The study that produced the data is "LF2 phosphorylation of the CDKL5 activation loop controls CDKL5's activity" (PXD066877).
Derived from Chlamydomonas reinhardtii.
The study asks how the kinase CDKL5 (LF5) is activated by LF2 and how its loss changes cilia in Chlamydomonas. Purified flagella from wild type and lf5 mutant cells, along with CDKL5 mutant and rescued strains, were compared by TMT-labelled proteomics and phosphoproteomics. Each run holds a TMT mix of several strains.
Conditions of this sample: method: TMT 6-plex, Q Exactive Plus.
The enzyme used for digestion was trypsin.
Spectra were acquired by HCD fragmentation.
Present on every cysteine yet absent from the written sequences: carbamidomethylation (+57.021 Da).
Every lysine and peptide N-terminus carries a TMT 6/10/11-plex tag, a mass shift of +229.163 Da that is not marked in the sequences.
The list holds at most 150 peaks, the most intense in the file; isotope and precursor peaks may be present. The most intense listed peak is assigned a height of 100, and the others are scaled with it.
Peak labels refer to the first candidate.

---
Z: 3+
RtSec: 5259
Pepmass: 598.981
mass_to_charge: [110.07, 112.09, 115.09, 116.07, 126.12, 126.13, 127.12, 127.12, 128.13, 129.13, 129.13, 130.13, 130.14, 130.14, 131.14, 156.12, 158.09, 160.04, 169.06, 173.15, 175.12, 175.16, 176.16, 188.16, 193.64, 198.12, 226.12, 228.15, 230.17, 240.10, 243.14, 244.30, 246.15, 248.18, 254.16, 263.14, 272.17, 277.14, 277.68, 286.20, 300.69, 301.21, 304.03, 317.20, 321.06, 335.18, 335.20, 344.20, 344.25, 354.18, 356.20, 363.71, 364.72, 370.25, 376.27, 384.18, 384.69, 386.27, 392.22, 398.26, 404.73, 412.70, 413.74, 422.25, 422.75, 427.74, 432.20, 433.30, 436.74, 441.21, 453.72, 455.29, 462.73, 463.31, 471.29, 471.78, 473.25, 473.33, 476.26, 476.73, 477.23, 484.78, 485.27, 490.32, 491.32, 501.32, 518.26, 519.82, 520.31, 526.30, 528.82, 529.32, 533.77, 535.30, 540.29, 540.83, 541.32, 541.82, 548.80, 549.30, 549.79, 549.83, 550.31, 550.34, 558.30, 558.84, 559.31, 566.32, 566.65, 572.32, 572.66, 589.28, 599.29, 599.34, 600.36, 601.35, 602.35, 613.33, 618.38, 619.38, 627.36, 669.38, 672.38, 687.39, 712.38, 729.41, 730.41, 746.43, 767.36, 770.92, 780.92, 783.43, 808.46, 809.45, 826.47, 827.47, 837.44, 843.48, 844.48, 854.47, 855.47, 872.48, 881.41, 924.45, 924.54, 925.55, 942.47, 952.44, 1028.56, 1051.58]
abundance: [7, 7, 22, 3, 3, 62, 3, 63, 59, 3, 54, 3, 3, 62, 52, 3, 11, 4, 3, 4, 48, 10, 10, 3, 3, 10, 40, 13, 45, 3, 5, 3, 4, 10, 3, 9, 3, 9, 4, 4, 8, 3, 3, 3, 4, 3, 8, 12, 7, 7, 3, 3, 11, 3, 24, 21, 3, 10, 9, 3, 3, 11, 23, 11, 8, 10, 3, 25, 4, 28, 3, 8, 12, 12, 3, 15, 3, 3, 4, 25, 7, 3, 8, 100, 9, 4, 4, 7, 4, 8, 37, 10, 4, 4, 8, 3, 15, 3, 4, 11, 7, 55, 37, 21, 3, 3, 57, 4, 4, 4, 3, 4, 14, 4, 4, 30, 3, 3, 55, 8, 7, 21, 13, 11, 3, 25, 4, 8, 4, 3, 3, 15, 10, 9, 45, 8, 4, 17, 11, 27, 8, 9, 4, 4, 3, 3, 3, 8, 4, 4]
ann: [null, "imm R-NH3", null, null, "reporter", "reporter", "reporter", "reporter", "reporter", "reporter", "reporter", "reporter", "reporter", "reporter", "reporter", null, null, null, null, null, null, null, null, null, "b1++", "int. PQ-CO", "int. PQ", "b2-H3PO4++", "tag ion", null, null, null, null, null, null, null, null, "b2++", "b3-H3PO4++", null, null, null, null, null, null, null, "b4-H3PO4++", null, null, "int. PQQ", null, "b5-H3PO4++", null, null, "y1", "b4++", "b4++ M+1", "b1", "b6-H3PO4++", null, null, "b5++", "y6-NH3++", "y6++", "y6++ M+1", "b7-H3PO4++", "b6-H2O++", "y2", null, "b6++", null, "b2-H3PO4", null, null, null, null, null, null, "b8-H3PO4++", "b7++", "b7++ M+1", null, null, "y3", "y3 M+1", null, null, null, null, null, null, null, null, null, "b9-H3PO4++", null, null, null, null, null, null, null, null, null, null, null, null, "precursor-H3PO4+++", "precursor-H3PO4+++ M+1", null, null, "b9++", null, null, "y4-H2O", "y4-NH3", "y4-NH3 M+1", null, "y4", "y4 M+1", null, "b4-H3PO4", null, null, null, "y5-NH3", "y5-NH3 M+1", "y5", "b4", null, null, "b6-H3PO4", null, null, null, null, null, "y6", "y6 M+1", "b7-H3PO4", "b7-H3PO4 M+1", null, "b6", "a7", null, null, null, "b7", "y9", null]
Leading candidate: RS[Phospho]VDGGAPQQGGK, very high
PTMs: phosphorylation on S2
Matched intensity: 60%
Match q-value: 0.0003
Source protein: Uncharacterized protein (CHLRE_12g489250v5, A0A2K3D268)
Order not fixed by the main ion series: V3-D4